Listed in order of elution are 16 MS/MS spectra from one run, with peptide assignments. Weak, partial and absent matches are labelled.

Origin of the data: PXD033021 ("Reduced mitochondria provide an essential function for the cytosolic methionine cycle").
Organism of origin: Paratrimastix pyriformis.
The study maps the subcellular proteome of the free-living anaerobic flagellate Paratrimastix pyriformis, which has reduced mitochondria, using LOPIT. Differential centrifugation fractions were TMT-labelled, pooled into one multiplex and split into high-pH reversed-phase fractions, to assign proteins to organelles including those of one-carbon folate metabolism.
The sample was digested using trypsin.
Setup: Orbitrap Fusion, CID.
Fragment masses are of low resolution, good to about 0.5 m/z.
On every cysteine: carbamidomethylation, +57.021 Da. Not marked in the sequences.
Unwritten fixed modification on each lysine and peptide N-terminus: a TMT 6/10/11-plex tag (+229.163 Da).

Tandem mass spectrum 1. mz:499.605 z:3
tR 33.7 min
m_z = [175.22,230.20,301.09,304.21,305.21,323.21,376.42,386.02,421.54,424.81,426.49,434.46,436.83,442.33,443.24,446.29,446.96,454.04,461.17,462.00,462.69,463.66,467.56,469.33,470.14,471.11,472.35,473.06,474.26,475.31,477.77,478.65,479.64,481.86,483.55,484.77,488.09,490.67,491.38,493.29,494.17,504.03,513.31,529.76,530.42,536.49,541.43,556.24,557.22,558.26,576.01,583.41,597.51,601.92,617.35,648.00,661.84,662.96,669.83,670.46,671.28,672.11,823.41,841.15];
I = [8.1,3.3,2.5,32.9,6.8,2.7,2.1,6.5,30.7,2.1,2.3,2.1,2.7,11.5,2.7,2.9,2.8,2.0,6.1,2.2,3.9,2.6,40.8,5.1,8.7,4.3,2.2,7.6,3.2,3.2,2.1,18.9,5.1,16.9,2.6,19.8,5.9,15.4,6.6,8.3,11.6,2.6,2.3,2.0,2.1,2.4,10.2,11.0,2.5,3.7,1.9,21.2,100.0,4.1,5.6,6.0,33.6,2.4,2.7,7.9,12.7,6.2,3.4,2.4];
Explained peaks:
m/z 175.22: y1+
m/z 304.21: y2+
m/z 421.54: y7++
m/z 470.14: y8++
m/z 484.77: b7++
m/z 541.43: b3-NH3+
m/z 558.26: b3+
m/z 597.51: b9++
m/z 617.35: y5+
m/z 661.84: b10++
Candidates, best first:
1. ATRPPQSPEER (fair, 70%)

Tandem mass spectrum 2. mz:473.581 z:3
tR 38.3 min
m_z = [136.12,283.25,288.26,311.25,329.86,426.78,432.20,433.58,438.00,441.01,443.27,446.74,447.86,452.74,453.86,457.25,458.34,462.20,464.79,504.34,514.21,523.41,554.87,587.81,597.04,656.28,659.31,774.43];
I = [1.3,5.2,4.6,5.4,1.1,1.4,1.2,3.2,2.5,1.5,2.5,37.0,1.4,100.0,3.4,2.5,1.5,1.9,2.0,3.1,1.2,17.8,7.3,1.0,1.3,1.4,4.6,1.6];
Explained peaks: none made
Candidates, best first: unidentified

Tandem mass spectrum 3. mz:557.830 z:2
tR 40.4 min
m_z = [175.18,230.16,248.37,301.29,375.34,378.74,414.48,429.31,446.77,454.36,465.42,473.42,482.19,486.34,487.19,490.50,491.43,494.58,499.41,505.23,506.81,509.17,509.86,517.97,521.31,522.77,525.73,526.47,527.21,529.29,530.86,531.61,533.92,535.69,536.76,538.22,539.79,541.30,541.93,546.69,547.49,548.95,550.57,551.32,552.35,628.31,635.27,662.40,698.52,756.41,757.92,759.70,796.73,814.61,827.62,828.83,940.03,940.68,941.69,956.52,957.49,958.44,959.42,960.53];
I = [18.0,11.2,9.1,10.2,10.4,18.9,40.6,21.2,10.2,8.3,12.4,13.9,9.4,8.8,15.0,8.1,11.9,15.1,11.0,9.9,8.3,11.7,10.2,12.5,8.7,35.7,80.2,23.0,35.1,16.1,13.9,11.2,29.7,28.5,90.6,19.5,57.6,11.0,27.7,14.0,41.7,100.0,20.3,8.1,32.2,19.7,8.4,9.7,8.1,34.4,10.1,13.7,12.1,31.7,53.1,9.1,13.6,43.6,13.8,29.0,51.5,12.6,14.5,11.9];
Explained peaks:
m/z 175.18: y1+
m/z 301.29: b1+
m/z 429.31: b2+
m/z 487.19: y4+
m/z 529.29: a3+
m/z 548.95: precursor-H2O++
m/z 628.31: b4+
m/z 756.41: b5+
m/z 814.61: y7+
m/z 827.62: b6+
m/z 940.68: b7+
m/z 941.69: b7+ iso1
Candidates, best first:
1. AQQAQALR (fair, 70%)

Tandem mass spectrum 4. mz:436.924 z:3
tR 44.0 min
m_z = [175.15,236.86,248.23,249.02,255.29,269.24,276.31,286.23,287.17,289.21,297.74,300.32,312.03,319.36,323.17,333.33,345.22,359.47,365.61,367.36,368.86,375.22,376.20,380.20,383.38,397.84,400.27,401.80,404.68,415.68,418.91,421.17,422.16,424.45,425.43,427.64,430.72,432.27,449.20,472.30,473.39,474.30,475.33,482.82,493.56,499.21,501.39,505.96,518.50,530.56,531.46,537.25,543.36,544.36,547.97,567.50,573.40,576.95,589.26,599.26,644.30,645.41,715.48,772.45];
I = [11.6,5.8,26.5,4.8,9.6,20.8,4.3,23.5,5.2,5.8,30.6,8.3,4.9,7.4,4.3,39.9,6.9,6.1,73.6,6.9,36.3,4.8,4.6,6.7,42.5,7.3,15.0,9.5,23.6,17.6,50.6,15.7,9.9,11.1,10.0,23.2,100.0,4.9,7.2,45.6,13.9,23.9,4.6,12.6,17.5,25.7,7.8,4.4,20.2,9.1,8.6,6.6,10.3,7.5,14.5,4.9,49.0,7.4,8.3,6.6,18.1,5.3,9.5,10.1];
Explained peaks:
m/z 175.15: y1+
m/z 269.24: b3++
m/z 297.74: b4++
m/z 333.33: b5++
m/z 345.22: y3+
m/z 368.86: b6++
m/z 400.27: b2+
m/z 474.30: y4+
m/z 475.33: y4+ iso1
m/z 482.82: b8++
m/z 518.50: b9++
m/z 537.25: b3+
m/z 573.40: y5+
m/z 644.30: y6+
m/z 645.41: y6+ iso1
m/z 715.48: y7+
m/z 772.45: y8+
Candidates, best first:
1. VAHGAAVEAVR (firm, 98%)
Cleavages seen: 9 of 10

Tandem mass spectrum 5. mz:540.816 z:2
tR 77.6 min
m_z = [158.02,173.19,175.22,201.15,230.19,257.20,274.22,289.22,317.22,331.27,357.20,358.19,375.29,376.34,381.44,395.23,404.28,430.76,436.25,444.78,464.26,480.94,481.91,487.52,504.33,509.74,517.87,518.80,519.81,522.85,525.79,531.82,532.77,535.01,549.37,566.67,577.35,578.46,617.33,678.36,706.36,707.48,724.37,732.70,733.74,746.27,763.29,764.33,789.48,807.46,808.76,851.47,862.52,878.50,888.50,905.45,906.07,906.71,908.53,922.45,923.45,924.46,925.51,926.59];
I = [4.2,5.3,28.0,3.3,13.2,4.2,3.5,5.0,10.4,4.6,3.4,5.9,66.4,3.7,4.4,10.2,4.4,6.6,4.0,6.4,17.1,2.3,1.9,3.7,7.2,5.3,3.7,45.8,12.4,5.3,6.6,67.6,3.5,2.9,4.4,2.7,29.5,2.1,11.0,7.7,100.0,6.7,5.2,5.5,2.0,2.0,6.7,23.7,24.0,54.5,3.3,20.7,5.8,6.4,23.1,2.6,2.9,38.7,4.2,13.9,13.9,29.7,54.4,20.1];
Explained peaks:
m/z 158.02: y1-NH3+
m/z 175.22: y1+
m/z 289.22: a1+
m/z 317.22: b1+
m/z 357.20: y3-H2O+
m/z 358.19: y3-NH3+
m/z 375.29: y3+
m/z 376.34: y3+ iso1
m/z 436.25: a2+
m/z 464.26: b2+
m/z 504.33: y4+
m/z 531.82: precursor-H2O++
m/z 549.37: a3+
m/z 577.35: b3+
m/z 578.46: b3+ iso1
m/z 617.33: y5+
m/z 678.36: a4+
m/z 706.36: b4+
m/z 707.48: b4+ iso1
m/z 764.33: y6+
m/z 878.50: a6+
m/z 888.50: b6-H2O+
m/z 906.71: b6+
Candidates, best first:
1. SFIELSR (fair, 80%)

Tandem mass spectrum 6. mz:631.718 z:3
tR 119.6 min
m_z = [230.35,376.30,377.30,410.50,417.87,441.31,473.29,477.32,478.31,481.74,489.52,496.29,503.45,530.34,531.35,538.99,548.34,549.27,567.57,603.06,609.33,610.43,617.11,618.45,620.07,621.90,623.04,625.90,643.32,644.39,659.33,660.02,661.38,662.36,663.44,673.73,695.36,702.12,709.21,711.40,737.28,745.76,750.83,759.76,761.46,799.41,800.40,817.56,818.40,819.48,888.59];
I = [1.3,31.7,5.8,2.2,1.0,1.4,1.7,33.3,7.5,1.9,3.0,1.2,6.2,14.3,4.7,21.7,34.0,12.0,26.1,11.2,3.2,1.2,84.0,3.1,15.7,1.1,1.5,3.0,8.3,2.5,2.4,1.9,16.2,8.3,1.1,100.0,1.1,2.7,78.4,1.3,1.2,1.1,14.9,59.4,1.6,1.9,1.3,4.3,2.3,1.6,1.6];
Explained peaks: none made
Candidates, best first: unidentified

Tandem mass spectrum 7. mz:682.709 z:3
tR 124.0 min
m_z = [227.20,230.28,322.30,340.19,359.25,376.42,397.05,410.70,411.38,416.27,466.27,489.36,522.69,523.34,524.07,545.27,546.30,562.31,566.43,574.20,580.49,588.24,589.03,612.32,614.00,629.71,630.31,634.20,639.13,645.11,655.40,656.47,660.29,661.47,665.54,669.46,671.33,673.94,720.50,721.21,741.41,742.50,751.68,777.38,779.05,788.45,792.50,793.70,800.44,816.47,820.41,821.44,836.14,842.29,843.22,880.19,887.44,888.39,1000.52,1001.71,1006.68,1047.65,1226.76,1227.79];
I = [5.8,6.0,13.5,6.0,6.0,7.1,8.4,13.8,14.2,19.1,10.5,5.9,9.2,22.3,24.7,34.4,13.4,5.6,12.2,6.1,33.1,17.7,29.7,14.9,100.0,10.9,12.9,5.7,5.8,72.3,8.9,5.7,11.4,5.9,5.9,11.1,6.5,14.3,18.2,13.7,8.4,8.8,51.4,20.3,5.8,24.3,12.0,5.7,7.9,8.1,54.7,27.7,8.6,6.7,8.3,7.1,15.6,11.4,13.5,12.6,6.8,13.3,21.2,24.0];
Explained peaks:
m/z 359.25: y3+
m/z 410.70: b5++
m/z 416.27: b1+
m/z 524.07: b7++
m/z 545.27: y4+
m/z 546.30: y4+ iso1
m/z 580.49: b8++
m/z 612.32: b3+
m/z 614.00: y10++
m/z 630.31: b9++
m/z 655.40: a4+
m/z 660.29: y5+
m/z 661.47: y5+ iso1
m/z 742.50: b11-H2O++
m/z 751.68: b11++
m/z 788.45: y6+
m/z 820.41: b5+
m/z 821.44: b5+ iso1
m/z 880.19: b13++
m/z 887.44: y7+
m/z 888.39: y7+ iso1
m/z 1000.52: y8+
m/z 1226.76: y10+
Candidates, best first:
1. WPVAHPELVQDWALR (firm, 99%)
Cleavages seen: 10 of 14

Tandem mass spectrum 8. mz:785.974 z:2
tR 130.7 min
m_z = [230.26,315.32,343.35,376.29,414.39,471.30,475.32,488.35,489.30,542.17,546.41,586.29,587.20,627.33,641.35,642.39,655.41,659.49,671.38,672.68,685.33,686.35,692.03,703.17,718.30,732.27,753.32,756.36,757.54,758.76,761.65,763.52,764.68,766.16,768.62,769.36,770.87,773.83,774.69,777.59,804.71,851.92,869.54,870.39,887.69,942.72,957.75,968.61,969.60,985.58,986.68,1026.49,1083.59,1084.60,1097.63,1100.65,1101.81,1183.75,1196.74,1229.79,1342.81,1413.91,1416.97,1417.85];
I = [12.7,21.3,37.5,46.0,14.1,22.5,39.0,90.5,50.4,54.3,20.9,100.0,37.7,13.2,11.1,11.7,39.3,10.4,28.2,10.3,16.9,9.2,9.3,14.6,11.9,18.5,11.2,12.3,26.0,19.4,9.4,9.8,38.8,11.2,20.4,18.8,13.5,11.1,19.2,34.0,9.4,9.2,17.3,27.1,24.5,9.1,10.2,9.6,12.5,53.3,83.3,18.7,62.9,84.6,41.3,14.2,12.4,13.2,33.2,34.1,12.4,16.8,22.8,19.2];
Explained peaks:
m/z 315.32: a1+
m/z 343.35: b1+
m/z 471.30: b2+
m/z 488.35: y4+
m/z 586.29: b3+
m/z 587.20: b3+ iso1
m/z 685.33: b4+ or y6-NH3+
m/z 756.36: b5+
m/z 869.54: b6+
m/z 968.61: b7+
m/z 985.58: y9+
m/z 1083.59: b8+
m/z 1100.65: y10+
m/z 1101.81: y10+ iso1
Candidates, best first:
1. LQDVALVDVTLR (good, 90%)
Cleavages seen: 7 of 11

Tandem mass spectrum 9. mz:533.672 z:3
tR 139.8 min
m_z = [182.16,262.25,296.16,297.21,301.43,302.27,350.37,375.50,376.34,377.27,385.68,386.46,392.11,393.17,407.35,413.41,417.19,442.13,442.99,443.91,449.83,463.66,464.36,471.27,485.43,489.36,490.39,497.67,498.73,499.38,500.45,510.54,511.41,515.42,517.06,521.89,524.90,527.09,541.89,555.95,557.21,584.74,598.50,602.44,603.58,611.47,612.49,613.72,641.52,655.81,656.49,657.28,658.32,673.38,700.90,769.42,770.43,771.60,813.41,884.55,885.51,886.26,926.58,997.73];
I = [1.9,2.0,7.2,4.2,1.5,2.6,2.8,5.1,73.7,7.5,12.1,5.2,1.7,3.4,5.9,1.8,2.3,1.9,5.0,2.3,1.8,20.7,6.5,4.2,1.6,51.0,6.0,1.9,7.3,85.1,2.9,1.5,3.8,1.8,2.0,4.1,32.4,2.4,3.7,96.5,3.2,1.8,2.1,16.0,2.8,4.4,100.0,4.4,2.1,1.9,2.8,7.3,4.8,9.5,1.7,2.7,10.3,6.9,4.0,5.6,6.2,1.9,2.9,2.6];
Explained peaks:
m/z 376.34: y1+
m/z 377.27: y1+ iso1
m/z 385.68: y5-NH3++
m/z 407.35: b5++
m/z 463.66: b6++
m/z 489.36: y2+
m/z 490.39: y2+ iso1
m/z 499.38: b7++
m/z 555.95: b8++
m/z 602.44: y3+
m/z 603.58: y3+ iso1
m/z 612.49: b9++
m/z 656.49: y4-NH3+
m/z 673.38: y4+
m/z 813.41: b5+
m/z 926.58: b6+
m/z 997.73: b7+
Candidates, best first:
1. HFDALLALLK (good, 90%)
Cleavages seen: 5 of 9

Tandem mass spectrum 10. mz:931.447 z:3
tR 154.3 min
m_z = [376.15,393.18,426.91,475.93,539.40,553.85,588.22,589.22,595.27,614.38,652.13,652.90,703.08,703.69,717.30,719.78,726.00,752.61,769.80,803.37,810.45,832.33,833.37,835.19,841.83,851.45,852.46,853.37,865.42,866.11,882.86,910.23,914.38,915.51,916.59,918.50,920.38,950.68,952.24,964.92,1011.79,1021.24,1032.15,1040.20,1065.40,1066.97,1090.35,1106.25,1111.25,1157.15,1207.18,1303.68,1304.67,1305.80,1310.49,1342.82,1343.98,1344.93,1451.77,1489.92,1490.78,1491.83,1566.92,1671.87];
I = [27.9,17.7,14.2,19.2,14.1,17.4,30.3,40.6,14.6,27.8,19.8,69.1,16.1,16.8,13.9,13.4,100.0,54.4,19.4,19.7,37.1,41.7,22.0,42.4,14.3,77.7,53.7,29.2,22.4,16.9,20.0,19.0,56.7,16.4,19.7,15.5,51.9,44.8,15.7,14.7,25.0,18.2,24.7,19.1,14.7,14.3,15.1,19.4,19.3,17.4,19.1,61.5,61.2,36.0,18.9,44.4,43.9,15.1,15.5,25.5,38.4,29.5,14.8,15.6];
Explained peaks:
m/z 588.22: y4+
m/z 589.22: b3+
m/z 726.00: y11++
m/z 752.61: b4+
m/z 832.33: y6+
m/z 833.37: y6+ iso1
m/z 851.45: b5+
m/z 852.46: b5+ iso1
m/z 950.68: b6+
m/z 1021.24: y16++
m/z 1303.68: y10+
m/z 1304.67: y10+ iso1
m/z 1342.82: b9+
m/z 1343.98: b9+ iso1
m/z 1489.92: b10+
Candidates, best first:
1. DIMYVVNYDFPTCIEDYIHR (good, 90%)
Cleavages seen: 8 of 19

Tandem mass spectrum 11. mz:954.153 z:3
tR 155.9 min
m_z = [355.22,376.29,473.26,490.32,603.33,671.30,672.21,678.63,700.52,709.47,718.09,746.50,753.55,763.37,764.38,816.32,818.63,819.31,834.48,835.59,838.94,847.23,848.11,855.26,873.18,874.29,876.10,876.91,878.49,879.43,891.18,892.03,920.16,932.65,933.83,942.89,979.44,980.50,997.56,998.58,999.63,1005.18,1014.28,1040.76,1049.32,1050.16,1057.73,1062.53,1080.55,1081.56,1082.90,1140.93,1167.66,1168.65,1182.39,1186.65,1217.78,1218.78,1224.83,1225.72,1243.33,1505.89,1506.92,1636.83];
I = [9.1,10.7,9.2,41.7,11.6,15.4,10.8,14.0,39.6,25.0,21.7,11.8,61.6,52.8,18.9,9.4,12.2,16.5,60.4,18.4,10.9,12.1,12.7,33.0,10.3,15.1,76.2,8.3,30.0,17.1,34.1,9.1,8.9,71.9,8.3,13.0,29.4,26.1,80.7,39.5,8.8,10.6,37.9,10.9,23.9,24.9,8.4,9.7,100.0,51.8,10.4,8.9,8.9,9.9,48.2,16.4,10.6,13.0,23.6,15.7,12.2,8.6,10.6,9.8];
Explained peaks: none made
Candidates, best first: unassigned

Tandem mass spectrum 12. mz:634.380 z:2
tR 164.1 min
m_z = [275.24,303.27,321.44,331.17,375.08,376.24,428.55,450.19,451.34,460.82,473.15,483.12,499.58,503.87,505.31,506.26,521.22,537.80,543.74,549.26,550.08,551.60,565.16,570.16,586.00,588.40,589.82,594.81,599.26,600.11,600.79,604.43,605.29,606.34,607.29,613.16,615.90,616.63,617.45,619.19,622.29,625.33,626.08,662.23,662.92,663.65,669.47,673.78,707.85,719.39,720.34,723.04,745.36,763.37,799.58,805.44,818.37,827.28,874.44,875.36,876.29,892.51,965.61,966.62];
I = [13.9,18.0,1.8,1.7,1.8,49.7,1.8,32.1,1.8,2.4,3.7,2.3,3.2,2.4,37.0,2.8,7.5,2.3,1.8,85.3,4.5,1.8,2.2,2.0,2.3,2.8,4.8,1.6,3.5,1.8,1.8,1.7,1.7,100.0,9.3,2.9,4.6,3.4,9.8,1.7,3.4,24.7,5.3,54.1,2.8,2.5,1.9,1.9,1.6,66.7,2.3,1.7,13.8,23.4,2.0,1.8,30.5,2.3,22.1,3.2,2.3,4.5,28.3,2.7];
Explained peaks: none made
Candidates, best first: unidentified

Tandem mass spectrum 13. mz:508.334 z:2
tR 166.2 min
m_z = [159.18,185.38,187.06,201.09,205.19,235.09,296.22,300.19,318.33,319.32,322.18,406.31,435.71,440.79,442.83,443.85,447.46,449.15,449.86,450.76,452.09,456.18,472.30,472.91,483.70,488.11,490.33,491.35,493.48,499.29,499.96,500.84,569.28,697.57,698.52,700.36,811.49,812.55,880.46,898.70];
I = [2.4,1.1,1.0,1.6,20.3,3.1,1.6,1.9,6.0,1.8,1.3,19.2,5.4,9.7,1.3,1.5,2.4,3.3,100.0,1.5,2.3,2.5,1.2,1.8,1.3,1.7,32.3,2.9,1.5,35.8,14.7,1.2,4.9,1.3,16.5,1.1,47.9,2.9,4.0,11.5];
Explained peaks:
m/z 205.19: y2+
m/z 318.33: y3+
m/z 447.46: y4+
m/z 456.18: b2+
m/z 499.29: precursor-H2O++
m/z 569.28: b3+
m/z 698.52: b4+
m/z 811.49: b5+
m/z 812.55: b5+ iso1
m/z 880.46: b6-H2O+
m/z 898.70: b6+
Candidates, best first:
1. LLLELSV (good, 90%)
Cleavages seen: 5 of 6

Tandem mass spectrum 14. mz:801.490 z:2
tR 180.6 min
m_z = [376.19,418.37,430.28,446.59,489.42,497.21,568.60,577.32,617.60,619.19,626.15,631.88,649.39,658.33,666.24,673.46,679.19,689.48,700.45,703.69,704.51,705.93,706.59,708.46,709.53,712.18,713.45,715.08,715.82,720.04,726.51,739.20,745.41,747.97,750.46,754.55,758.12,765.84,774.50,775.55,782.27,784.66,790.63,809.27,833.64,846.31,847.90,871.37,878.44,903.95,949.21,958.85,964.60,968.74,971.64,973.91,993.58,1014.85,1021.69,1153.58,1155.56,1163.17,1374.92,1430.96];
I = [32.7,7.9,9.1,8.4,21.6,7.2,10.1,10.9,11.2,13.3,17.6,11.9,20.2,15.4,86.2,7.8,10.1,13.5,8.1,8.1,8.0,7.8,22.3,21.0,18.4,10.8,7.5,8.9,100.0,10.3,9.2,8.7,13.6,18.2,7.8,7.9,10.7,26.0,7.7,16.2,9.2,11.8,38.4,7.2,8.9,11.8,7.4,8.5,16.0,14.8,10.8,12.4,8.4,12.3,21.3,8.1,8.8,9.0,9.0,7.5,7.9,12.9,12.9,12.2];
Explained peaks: none made
Candidates, best first: not identified

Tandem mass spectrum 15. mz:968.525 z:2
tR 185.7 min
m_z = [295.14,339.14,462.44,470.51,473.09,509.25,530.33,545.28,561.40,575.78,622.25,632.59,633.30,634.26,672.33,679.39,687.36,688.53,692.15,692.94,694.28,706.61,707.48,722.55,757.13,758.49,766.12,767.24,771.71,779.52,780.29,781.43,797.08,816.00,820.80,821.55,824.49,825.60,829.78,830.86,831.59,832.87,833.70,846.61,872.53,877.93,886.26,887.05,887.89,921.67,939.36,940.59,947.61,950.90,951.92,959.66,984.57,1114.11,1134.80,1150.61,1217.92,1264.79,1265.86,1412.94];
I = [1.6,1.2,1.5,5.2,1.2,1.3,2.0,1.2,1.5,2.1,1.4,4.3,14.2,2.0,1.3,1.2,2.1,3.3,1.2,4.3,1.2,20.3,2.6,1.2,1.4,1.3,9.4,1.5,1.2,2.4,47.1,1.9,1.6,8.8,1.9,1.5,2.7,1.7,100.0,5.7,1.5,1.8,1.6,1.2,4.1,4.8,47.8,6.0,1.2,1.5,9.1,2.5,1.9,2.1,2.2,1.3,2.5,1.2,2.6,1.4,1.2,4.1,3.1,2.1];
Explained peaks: none made
Candidates, best first: no peptide assigned

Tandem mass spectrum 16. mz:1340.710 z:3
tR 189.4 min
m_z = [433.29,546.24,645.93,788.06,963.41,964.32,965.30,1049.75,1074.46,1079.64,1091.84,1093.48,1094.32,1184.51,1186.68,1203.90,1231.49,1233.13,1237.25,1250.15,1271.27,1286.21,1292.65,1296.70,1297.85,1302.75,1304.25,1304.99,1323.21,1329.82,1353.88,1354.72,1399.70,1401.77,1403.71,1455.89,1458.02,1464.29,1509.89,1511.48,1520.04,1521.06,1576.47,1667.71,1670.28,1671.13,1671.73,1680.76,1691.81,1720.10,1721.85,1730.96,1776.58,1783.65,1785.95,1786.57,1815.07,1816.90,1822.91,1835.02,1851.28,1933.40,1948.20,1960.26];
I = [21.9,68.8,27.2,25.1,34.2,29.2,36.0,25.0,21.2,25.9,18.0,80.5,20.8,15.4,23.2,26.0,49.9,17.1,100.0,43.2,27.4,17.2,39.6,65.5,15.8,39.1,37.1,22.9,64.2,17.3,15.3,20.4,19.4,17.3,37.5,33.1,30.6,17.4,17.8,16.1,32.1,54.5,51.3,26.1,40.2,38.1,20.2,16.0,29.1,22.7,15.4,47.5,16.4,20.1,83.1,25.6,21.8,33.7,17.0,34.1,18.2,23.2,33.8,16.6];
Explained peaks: none made
Candidates, best first: unassigned